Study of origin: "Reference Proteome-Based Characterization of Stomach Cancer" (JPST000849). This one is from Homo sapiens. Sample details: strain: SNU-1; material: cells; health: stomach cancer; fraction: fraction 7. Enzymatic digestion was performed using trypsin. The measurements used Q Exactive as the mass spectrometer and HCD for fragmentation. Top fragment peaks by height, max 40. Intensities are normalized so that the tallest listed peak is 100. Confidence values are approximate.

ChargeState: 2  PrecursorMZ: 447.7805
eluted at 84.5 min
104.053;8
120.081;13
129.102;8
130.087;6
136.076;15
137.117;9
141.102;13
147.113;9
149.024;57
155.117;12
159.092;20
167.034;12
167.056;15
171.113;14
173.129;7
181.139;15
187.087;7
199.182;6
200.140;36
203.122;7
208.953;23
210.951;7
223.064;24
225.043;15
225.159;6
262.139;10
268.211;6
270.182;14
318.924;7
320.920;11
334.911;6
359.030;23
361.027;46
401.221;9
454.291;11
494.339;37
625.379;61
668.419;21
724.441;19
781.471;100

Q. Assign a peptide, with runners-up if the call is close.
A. IGVMSLIR[Label:13C(6)] (prob. 99%)

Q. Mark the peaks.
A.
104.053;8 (immonium M)
120.081;13 (unassigned)
129.102;8 (unassigned)
130.087;6 (unassigned)
136.076;15 (unassigned)
137.117;9 (unassigned)
141.102;13 (unassigned)
147.113;9 (unassigned)
149.024;57 (unassigned)
155.117;12 (unassigned)
159.092;20 (unassigned)
167.034;12 (unassigned)
167.056;15 (unassigned)
171.113;14 (b2)
173.129;7 (unassigned)
181.139;15 (y1)
187.087;7 (unassigned)
199.182;6 (unassigned)
200.140;36 (unassigned)
203.122;7 (unassigned)
208.953;23 (unassigned)
210.951;7 (unassigned)
223.064;24 (unassigned)
225.043;15 (unassigned)
225.159;6 (unassigned)
262.139;10 (unassigned)
268.211;6 (unassigned)
270.182;14 (b3)
318.924;7 (unassigned)
320.920;11 (unassigned)
334.911;6 (unassigned)
359.030;23 (unassigned)
361.027;46 (unassigned)
401.221;9 (b4)
454.291;11 (unassigned)
494.339;37 (y4)
625.379;61 (y5)
668.419;21 (unassigned)
724.441;19 (y6)
781.471;100 (y7)

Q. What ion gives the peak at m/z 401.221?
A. The ion b4 accounts for m/z 401.221: the first 4 residues (IGVM), charge 1+.